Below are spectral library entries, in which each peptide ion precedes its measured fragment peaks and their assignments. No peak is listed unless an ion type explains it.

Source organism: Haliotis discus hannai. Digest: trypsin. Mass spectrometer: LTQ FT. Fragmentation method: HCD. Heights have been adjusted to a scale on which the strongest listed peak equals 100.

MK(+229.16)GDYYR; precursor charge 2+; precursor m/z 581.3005
136.076/62 <imm. Y>
157.108/2 <y1-H2O>
158.092/20 <y1-NH3>
175.119/70 <y1>
230.170/27 <tag ion>
299.139/16 <internal YY-CO>
321.155/21 <y2-NH3>
327.133/5 <internal YY>
331.180/5 <b4²⁺>
336.118/4 <internal GDY>
338.181/9 <y2>
472.278/2 <b2-NH3>
484.218/7 <y3-NH3>
489.304/11 <b2>
499.182/2 <internal GDYY>
501.245/99 <y3>
530.313/9 <internal K(+229.16)GD>
546.327/5 <b3>
572.293/2 <p-H2O²⁺>
572.787/1 <p-NH3²⁺>
599.243/3 <y4-NH3>
616.270/2 <y4>
661.353/100 <b4>
673.293/8 <y5>
693.378/3 <internal K(+229.16)GDY>
796.420/12 <a5>
824.416/20 <b5>
Posterior probability: 0.95

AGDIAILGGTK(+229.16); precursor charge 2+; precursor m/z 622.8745
230.170/33 <tag ion>
244.093/5 <b3>
329.181/5 <a4>
339.166/7 <b4-H2O>
357.177/6 <b4>
359.249/3 <y1-NH3>
376.275/100 <y1>
428.213/6 <b5>
477.321/2 <y2>
534.345/5 <y3>
591.366/17 <y4>
704.450/15 <y5>
817.534/3 <y6>
Posterior probability: 0.99

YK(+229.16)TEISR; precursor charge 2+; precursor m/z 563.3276
136.076/34 <imm. Y>
157.108/6 <y1-H2O>
158.092/29 <y1-NH3>
175.119/100 <y1>
230.170/78 <tag ion>
245.124/36 <y2-NH3>
262.151/15 <y2>
344.182/5 <internal TEI>
357.223/7 <y3-H2O>
358.208/9 <y3-NH3>
375.235/43 <y3>
376.212/6 <b4²⁺>
481.795/5 <y6²⁺>
521.328/42 <b2>
554.322/25 <p-H2O²⁺>
588.353/5 <internal K(+229.16)TE>
604.365/6 <b3-H2O>
605.325/14 <y5>
622.376/22 <b3>
723.423/22 <a4>
751.417/85 <b4>
836.506/8 <a5>
864.500/20 <b5>
Posterior probability: 0.98

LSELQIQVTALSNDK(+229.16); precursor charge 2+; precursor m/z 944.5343
173.128/5 <a2>
183.113/21 <b2-H2O>
199.071/10 <internal SE-H2O>
201.123/16 <b2>
214.155/11 <internal LQ-CO>
215.139/4 <internal EL-CO>
217.082/17 <internal SE>
225.123/15 <internal EL-H2O>
228.134/4 <internal QV>
230.170/78 <tag ion>
242.150/50 <internal LQ>
243.134/6 <internal EL>
311.170/5 <internal QVT-H2O>
312.155/51 <b3-H2O>
329.182/5 <internal QVT>
330.166/49 <b3>
341.217/5 <internal IQV>
353.181/24 <internal ELQ-H2O>
355.234/10 <internal LQI>
370.208/10 <internal QIQ>
371.192/12 <internal ELQ>
376.275/100 <y1>
415.254/10 <a4>
425.238/9 <b4-H2O>
443.249/19 <b4>
458.224/14 <internal SELQ>
491.302/15 <y2>
553.297/13 <b5-H2O>
554.279/6 <b5-NH3>
571.309/15 <b5>
605.345/22 <y3>
666.382/3 <b6-H2O>
684.390/6 <b6>
692.377/66 <y4>
805.461/36 <y5>
876.497/31 <y6>
959.536/4 <y7-H2O>
960.527/4 <y7-NH3>
977.545/63 <y7>
1076.614/32 <y8>
1186.661/6 <y9-H2O>
1187.646/12 <y9-NH3>
1204.672/28 <y9>
1317.756/15 <y10>
Posterior probability: 0.99